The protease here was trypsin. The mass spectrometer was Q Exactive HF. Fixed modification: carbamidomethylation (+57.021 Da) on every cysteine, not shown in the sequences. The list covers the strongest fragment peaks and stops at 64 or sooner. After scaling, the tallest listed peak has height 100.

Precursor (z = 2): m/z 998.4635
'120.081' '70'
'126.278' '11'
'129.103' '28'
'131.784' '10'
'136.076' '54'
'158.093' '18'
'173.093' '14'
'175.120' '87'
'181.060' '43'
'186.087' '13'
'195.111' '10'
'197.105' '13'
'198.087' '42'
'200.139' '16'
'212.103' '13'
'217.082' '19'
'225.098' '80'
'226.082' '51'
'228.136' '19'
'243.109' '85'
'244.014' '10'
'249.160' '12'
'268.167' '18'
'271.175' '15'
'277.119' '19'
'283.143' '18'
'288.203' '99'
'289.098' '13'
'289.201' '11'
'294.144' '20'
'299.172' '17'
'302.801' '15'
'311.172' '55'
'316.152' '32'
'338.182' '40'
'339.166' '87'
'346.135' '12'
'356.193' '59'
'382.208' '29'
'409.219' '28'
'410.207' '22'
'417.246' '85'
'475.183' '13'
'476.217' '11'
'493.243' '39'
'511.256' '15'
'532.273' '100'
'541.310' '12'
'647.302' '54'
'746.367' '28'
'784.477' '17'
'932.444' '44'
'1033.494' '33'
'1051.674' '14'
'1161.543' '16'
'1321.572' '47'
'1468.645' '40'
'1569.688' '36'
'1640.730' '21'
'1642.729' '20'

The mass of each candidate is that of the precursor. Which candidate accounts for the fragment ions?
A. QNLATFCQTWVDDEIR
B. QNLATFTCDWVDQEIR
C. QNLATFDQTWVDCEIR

Selected: A, QNLATFCQTWVDDEIR.

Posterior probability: 99%
Peak assignments:
* 532.27 = y4
* 288.20 = y2
* 339.17 = b3-NH3
* 175.12 = y1
* 243.11 = b2
* 417.25 = y3
* 225.10 = b2-H2O
* 120.08 = imm. F
* 356.19 = b3
* 647.30 = y5
* 226.08 = b2-NH3
* 1321.57 = y10
* 932.44 = y7
* 338.18 = b3-H2O
* 1468.65 = y11
* 1569.69 = y12
* 1033.49 = y8
* 409.22 = b4-H2O
* 746.37 = y6
* 410.21 = b4-NH3
* 1640.73 = y13
* 228.14 = int. NL
* 158.09 = y1-NH3
* 299.17 = int. NLA
* 1161.54 = y9
* 200.14 = int. NL-CO
* 511.26 = b5-NH3
* 271.18 = y2-NH3
* 173.09 = int. AT
* 289.10 = int. CQ